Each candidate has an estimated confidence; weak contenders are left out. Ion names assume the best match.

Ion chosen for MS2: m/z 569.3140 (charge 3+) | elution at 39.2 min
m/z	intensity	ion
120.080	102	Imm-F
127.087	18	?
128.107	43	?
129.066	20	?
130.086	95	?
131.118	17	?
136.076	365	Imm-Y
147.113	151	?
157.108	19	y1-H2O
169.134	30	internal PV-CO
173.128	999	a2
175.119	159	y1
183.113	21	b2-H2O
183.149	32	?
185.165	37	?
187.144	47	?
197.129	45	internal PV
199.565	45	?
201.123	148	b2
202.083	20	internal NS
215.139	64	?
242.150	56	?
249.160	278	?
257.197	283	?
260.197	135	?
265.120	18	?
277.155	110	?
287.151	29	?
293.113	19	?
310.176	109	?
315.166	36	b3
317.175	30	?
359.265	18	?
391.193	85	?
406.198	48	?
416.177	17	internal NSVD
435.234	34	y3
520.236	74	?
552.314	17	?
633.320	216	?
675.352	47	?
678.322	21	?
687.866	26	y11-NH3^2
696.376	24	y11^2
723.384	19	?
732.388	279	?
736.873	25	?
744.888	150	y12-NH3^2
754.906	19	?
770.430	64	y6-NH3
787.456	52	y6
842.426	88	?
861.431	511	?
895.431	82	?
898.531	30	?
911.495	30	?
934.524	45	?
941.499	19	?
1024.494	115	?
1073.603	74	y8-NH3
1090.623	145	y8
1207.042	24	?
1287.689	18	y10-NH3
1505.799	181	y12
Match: SINSVDFRPVRPYR
ID confidence: 90%
Other candidates: none close
Elemental formula: C76H120N24O21; Error: +8.3 ppm; Matched intensity: 44%; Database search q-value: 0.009; Observed mass: 1704.920 Da

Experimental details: The sample comes from Schistosoma mansoni. The sample: material: esophageal fragment; time: adult, 45 days after mouse infection. The protein sample was treated with trypsin for digestion.